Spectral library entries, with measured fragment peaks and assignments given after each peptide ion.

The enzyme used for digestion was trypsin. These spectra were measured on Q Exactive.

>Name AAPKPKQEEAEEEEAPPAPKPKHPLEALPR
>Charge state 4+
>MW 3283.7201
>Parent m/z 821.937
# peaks
[120.081, 5]
[129.102, 36]
[141.102, 8] <internal AP-28>
[143.081, 7] <b2>
[169.097, 9] <internal AP>
[173.093, 3] <internal EA-28>
[175.119, 4] <y1>
[183.149, 4]
[195.113, 7] <internal PP>
[201.087, 7] <internal EA>
[226.155, 73] <internal PK>
[231.097, 3] <internal EE-28>
[231.123, 4]
[240.134, 3] <b3>
[241.082, 11] <internal EE-18>
[255.145, 4] <y2-17>
[259.092, 9] <internal EE>
[266.150, 15] <internal APP>
[272.171, 6] <y2>
[297.191, 4] <b6^2>
[312.119, 5] <internal EEA-18>
[330.130, 6] <internal EEA>
[337.187, 3] <internal APPA>
[363.207, 3]
[370.124, 5] <internal EEE-18>
[388.135, 5] <internal EEE>
[398.240, 11] <y7^2>
[418.250, 6]
[419.226, 3]
[427.257, 4] <internal LEAL>
[441.162, 4]
[454.746, 6]
[456.293, 14] <y4>
[457.763, 3] <y8-18^2>
[466.770, 6] <y8^2>
[491.298, 11] <internal PPAPK>
[517.644, 4] <y14^3>
[519.265, 7]
[549.995, 27] <y15^3>
[570.355, 3]
[579.346, 11] <y10^2>
[583.787, 6]
[585.336, 10] <y5>
[588.363, 3] <internal PKPKH>
[612.297, 4] <internal PKQEE>
[648.308, 7]
[654.824, 3] <b12^2>
[655.327, 3] <b12^2+i>
[683.335, 5] <internal PKQEEA>
[684.329, 3]
[688.901, 3]
[691.918, 22] <y12^2>
[698.421, 6] <y6>
[712.831, 7]
[716.448, 5]
[719.343, 5] <b13^2>
[727.438, 8] <y13^2>
[738.446, 3]
[740.332, 4]
[748.348, 9]
[753.349, 3]
[775.963, 28] <y14^2>
[783.863, 4] <b14^2>
[784.367, 5] <b14^2+i>
[795.474, 38] <y7>
[797.495, 3]
[812.380, 7]
[815.493, 3]
[815.980, 5] <y15-17^2>
[819.388, 3] <b15^2>
[824.488, 100] <y15^2>
[835.496, 5]
[837.446, 4]
[853.515, 5]
[860.008, 12] <y16^2>
[908.488, 5]
[909.481, 3]
[915.525, 4] <y17-18^2>
[924.544, 6]
[925.029, 7]
[932.532, 11] <y8>
[941.418, 5]
[973.511, 3]
[979.529, 3] <b9>
[980.538, 4] <y18-17^2>
[989.050, 6] <y18^2>
[1037.525, 4]
[1050.552, 3] <b10>
[1053.583, 4]
[1054.068, 4]
[1070.462, 5]
[1157.679, 25] <y10>
[1166.572, 3]
[1179.596, 4] <b11>
[1199.515, 4]
[1270.544, 5]
[1382.824, 9] <y12>
[1495.699, 3]
[1550.925, 4] <y14>
[1637.762, 5] <b15>
Assignment confidence: confident

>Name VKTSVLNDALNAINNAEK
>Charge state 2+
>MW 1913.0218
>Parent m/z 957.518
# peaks
[120.081, 8]
[127.039, 12]
[129.102, 100] <y1-18>
[130.087, 6] <y1-17>
[136.076, 7]
[145.050, 4]
[147.113, 10] <y1>
[169.049, 5]
[169.134, 9]
[171.113, 4]
[177.087, 4]
[183.150, 8]
[185.128, 4]
[185.165, 20]
[186.088, 6]
[187.058, 9]
[187.107, 4]
[189.087, 4]
[197.129, 9]
[201.123, 5]
[202.082, 6]
[205.070, 9]
[211.144, 5] <b2-17>
[213.087, 5]
[213.160, 15]
[215.140, 5]
[216.098, 4]
[226.119, 3]
[227.102, 4]
[228.135, 7]
[228.171, 25] <b2>
[229.071, 4]
[229.094, 7]
[229.119, 5]
[230.077, 4]
[240.134, 14]
[254.151, 4]
[258.145, 22] <y2-18>
[263.105, 4]
[267.181, 4]
[270.145, 20] <internal TSV-18>
[270.182, 4]
[273.120, 4]
[276.155, 8] <y2>
[286.140, 8]
[288.155, 10] <internal TSV>
[299.171, 9] <internal ALN>
[300.126, 7]
[301.116, 6] <internal NDA>
[311.172, 5]
[314.172, 6]
[327.167, 7]
[328.188, 4]
[329.219, 9] <b3>
[343.162, 6] <internal LND>
[345.178, 8]
[347.193, 12] <y3>
[357.217, 4]
[385.206, 5]
[387.149, 4]
[398.246, 6] <b4-18>
[401.240, 4] <internal TSVL>
[413.211, 4]
[414.196, 5] <internal LNDA>
[416.252, 10] <b4>
[426.241, 8]
[429.168, 4]
[444.259, 7]
[461.236, 14] <y4>
[468.206, 3]
[485.236, 4]
[486.221, 4]
[487.250, 6]
[487.326, 6] <a5>
[497.310, 4] <b5-18>
[500.235, 7]
[515.323, 6] <b5>
[554.280, 4]
[558.252, 10] <y5-17>
[559.247, 4]
[575.279, 37] <y5>
[581.275, 5]
[582.258, 5]
[598.304, 4]
[599.294, 12]
[628.406, 5] <b6>
[670.351, 4] <y6-18>
[688.362, 16] <y6>
[695.337, 5]
[712.365, 5]
[759.398, 12] <y7>
[856.419, 5] <y8-17>
[857.457, 4]
[873.440, 17] <y8>
[986.530, 9] <y9>
[1057.563, 12] <y10>
[1172.592, 8] <y11>
[1269.611, 4] <y12-17>
[1286.636, 12] <y12>
[1399.712, 12] <y13>
Assignment confidence: confident